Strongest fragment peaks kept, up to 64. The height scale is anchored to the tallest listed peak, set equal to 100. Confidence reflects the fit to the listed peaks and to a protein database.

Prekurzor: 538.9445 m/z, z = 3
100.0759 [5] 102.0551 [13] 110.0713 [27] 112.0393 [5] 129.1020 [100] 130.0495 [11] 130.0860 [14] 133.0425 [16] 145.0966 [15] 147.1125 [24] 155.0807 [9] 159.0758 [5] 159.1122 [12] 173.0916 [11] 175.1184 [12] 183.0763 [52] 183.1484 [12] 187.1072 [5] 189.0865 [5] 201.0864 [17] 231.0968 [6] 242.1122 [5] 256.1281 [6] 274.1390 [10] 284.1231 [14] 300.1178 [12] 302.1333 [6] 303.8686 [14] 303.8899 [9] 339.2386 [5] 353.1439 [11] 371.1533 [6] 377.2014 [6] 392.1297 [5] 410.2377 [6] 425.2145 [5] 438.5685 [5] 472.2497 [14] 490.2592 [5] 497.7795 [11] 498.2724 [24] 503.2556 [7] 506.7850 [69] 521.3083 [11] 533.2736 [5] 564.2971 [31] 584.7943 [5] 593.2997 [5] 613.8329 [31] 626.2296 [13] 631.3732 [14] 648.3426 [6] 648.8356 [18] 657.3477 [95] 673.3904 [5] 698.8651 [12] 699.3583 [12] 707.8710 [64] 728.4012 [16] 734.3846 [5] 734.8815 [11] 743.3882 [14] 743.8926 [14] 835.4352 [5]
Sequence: [Acetyl]-SATSVDQRPKGQGNK
Estimated confidence: high
PTMs: acetylation on the N-terminus; Molecular formula: C65H111N23O25; Explained intensity: 73%; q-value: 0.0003; Protein: YTH domain-containing family protein 3 (YTHDF3, Q7Z739); Taxon: Homo sapiens; Neutral mass: 1613.812 Da; Stretches of unproven order: Q7-R8, P9-K10, G11-N14
Peak labels: a1 102.0551, y1-H2O 129.1020, b1 130.0495, y1-NH3 130.0860, y1 147.1125, internal SV-CO 159.1122, a2 173.0916, b2-H2O 183.0763, internal SV 187.1072, internal TS 189.0865, b2 201.0864, a3 274.1390, b3-H2O 284.1231, b3 302.1333, b4-H2O 371.1533, y12+++ 438.5685, y13+++ 472.2497, y9-NH3++ 498.2724, y5 503.2556, y9++ 506.7850, y10++ 564.2971, y11++ 613.8329, y12-H2O++ 648.3426, y12-NH3++ 648.8356, y12++ 657.3477, y13-H2O++ 698.8651, y13-NH3++ 699.3583, y13++ 707.8710, y7 728.4012, y14-H2O++ 734.3846, y14-NH3++ 734.8815, y14++ 743.3882, y14++ 13C 743.8926

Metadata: This sample is of Homo sapiens origin. Sample conditions: material: right atrium biopsy; clinical group: mitral valve regurgitation; fraction: 12. Proteolytic enzyme: trypsin. Peptides were fragmented with HCD and the spectra were recorded on Q Exactive.